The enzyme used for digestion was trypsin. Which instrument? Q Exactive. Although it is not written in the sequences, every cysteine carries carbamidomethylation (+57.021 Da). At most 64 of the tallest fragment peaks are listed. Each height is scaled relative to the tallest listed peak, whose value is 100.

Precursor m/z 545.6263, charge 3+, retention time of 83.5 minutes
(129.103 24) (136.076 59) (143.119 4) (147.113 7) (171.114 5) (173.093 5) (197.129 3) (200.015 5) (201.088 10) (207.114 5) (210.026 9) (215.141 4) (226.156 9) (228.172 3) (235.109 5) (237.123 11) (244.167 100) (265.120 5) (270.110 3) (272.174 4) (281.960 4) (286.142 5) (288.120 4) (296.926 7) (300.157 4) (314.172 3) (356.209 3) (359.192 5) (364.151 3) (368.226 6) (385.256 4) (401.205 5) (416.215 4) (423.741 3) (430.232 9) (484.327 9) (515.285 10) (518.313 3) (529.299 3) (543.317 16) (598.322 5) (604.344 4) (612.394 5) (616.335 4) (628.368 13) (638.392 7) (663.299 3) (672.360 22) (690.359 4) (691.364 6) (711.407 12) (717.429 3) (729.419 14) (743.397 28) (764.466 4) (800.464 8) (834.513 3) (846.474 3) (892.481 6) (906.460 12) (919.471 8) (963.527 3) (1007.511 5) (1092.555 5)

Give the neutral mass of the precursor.
Take the m/z, subtract 1.00728, multiply what remains by 3, and you get 1633.857 Da.

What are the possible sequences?
VKDTAITYAELADPK - near certain, 99%

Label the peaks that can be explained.
147.113  y1
244.167  y2
359.192  y3
430.232  y4
543.317  y5
672.360  y6
743.397  y7
906.460  y8
1007.511  y9
228.172  b2
515.285  b5
628.368  b6
729.419  b7
892.481  b8
963.527  b9
1092.555  b10
129.103  y1-18
226.156  y2-18
711.407  b7-18
356.209  b7-18(2+)
173.093  internal TA
197.129  internal IT-18
201.088  internal AE
207.114  internal YA-28
215.141  internal IT
235.109  internal YA
237.123  internal TY-28
265.120  internal TY
270.110  internal DTA-18
288.120  internal DTA
300.157  internal LAD
314.172  internal AEL
364.151  internal YAE
401.205  internal DTAI
416.215  internal KDTA
136.076  Y immonium

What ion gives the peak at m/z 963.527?
Identity of m/z 963.527: b9 - the first 9 residues (VKDTAITYA), charge 1+.

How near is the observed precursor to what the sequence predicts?
By calculation the m/z is 545.6260, which means an error of +0.5 ppm.

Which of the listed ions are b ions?
b2, b5, b6, b7, b8, b9 and b10.

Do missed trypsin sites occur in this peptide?
n = 1; after K2.